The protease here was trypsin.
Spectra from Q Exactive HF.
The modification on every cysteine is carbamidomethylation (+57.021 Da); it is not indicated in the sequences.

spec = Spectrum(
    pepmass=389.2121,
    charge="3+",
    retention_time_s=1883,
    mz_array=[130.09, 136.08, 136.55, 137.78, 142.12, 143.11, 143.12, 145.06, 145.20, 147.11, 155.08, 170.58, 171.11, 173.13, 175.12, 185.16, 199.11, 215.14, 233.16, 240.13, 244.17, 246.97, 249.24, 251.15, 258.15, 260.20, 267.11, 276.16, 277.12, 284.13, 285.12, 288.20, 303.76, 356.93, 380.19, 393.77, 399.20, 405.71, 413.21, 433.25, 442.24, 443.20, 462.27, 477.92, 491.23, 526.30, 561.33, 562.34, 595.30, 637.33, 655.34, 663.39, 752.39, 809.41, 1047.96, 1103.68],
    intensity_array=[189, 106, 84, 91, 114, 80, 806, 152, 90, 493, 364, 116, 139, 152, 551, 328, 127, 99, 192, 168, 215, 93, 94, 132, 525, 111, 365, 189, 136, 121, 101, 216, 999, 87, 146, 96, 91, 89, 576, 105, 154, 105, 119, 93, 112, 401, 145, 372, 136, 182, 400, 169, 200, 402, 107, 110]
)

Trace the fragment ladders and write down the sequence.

Precursor at m/z 389.2121 and 3+, hence neutral mass 1164.614 Da.

y ladder as read from the C-terminus, with water plus a proton (19.018) as the base:
y1 147.11: +128.09 = K
y2 276.16: +129.05 = E
y3 413.21: +137.05 = H
y4 526.30: +113.09 = L/I
y5 655.34: +129.04 = E
y6 752.39: +97.05 = P
y7 809.41: +57.02 = G
Delta mass, final y ion to intact peptide (MH+): 356.21 = an unread stretch

Reading from the N-terminal end, the b series starts at a proton (1.007):
b2 145.06: +144.05 = perhaps G + S (order unknown)
b3 258.15: +113.09 = L/I

Across the two ladders, b 258.15 to the complement of y 809.41: 99.07 = V

These steps get as far as <gap 144.05>LVGPELHEK, leaving the gaps open. L = Leu or Ile.

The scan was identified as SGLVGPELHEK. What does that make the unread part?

SG weighs 144.053, for the gap of 144.05.
Total: 1164.614 Da calculated, 1164.614 Da from the precursor.

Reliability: 99%
Assignments: 130.09 y1-NH3+; 145.06 b2+; 147.11 y1+; 240.13 b3-H2O+; 258.15 b3+; 276.16 y2+; 284.13 GPE internal; 380.19 ELH internal; 413.21 y3+; 526.30 y4+; 637.33 y5-H2O+; 655.34 y5+; 752.39 y6+; 809.41 y7+